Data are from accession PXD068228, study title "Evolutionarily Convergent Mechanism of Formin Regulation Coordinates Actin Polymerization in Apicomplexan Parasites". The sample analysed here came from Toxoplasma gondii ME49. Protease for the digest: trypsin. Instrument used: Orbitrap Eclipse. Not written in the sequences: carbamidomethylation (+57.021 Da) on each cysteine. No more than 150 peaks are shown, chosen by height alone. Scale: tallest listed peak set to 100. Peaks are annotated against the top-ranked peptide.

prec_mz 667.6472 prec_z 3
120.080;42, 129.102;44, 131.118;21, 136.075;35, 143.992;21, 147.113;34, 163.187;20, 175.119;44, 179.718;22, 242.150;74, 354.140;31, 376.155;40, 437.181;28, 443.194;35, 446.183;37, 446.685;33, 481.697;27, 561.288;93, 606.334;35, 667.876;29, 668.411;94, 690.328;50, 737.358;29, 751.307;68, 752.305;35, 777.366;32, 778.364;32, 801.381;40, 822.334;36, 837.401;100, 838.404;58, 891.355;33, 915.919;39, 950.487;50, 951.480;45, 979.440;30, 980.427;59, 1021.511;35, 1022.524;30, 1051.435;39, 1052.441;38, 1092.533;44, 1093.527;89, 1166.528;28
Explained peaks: 120.080 -> imm. F, 129.102 -> y1-18, 147.113 -> y1, 354.140 -> b3, 376.155 -> b7^2+, 446.183 -> b9-18^2+, 446.685 -> b9-18^2+ isotope, 481.697 -> b10-18^2+, 561.288 -> y5, 690.328 -> y6, 751.307 -> b7, 752.305 -> b7 isotope, 822.334 -> b8, 837.401 -> y7, 838.404 -> y7 isotope, 891.355 -> b9-18, 950.487 -> y8, 1021.511 -> y9, 1022.524 -> y9 isotope, 1051.435 -> b11, 1052.441 -> b11 isotope
Best match: HESPENGASAALFEGVEEK [99%]
Monoisotopic mass: 1999.9123 Da; Bond coverage: 9 of 18; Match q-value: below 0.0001; Source protein: Uncharacterized protein (TGME49_320010, A0A125YMQ2); Protein's organism: Toxoplasma gondii; Measured neutral mass: 1999.920 Da